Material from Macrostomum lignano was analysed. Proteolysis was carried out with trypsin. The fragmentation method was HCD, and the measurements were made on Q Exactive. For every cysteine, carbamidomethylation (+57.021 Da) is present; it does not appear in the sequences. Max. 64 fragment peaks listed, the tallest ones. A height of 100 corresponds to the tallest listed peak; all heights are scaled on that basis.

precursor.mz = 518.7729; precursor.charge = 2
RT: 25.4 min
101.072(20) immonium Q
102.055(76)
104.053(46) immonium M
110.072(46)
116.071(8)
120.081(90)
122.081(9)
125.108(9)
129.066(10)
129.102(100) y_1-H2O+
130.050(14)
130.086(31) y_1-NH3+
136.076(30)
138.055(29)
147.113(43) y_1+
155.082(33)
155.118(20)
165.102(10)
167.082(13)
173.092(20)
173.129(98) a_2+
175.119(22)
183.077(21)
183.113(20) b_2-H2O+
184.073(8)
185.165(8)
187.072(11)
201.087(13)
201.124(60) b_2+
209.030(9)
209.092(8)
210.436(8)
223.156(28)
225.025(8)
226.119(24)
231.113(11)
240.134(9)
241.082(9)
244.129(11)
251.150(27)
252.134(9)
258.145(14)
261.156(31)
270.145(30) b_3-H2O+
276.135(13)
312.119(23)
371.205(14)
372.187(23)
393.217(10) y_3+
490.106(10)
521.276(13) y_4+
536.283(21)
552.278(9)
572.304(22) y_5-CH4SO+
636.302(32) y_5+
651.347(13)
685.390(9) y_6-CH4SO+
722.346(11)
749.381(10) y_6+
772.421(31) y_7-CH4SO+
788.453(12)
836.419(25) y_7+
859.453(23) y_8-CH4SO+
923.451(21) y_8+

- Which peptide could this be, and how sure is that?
  LSSLDQM[+15.9949]VK [0.99]

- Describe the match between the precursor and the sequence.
  Taking 518.7708 as the calculated m/z, the error equals +4.0 ppm.

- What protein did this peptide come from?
  Tropomyosin (A0A1I8HY95), residues 141 to 149; the same sequence is also encoded elsewhere (other genes: 1).

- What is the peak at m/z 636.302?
  The m/z 636.302 peak is y_5+, meaning the last 5 residues (DQMVK), charge 1+.

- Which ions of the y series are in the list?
  y1, y3, y4, y5, y6, y7 and y8.